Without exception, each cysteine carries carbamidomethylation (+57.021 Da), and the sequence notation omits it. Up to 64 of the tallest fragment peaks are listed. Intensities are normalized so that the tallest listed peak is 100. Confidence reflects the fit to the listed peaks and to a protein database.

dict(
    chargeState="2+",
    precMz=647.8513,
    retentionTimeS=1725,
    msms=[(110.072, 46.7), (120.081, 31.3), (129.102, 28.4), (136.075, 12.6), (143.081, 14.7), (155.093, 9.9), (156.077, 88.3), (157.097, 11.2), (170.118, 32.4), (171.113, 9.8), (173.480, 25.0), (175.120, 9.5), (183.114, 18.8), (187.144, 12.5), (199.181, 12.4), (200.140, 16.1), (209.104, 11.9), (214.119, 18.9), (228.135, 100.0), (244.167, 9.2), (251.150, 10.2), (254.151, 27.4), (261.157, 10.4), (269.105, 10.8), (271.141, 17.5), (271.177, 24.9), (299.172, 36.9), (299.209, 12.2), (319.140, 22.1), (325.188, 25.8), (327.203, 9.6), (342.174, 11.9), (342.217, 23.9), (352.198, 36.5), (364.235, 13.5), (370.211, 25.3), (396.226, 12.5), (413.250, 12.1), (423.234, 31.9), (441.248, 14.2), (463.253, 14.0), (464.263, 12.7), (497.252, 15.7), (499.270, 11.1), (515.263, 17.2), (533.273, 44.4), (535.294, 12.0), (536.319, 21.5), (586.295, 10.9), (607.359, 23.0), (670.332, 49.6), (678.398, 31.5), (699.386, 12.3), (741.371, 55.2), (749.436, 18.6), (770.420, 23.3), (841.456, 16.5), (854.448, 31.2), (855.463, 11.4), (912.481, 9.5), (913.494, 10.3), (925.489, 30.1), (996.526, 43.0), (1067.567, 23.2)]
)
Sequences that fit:
- AGVAAALAHK(hib)YH (90%)
Modified residues: hydroxyisobutyrylation on K10
Chemical formula: C59H91N17O16
Calculated monoisotopic mass: 1293.6830 Da
Intensity explained: 65%
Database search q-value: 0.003
Specificity: one end was not made by the enzyme
Fragment ions: 156.077 is y(1) +H, 319.140 is y(2) +Y, 533.273 is y(3) +K(hib), 670.332 is y(4) +H, 741.371 is y(5) +A, 854.448 is y(6) +L, 925.489 is y(7) +A, 463.253 is y(7)^2, 996.526 is y(8) +A, 1067.567 is y(9) +A, 228.135 is b(3) +AGV, 299.172 is b(4) +A, 370.211 is b(5) +A, 441.248 is b(6) +A, 515.263 is y(3)-H2O, 352.198 is b(5)-H2O, 423.234 is b(6)-H2O, 536.319 is b(7)-H2O, 607.359 is b(8)-H2O, 200.140 is a(3), 271.177 is a(4), 342.217 is a(5), 413.250 is a(6), 129.102 is GV-CO internal, 143.081 is AA internal, 157.097 is GV internal, 171.113 is VA internal, 209.104 is AH internal, 214.119 is AAA internal, 327.203 is AAAL internal, 110.072 is imm H, 136.075 is imm Y

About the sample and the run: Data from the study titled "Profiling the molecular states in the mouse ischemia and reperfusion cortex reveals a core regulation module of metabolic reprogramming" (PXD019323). Taxonomy: Mus musculus. Enzyme used for proteolysis: trypsin. Fragmentation was carried out by HCD, with Q Exactive Plus as the instrument.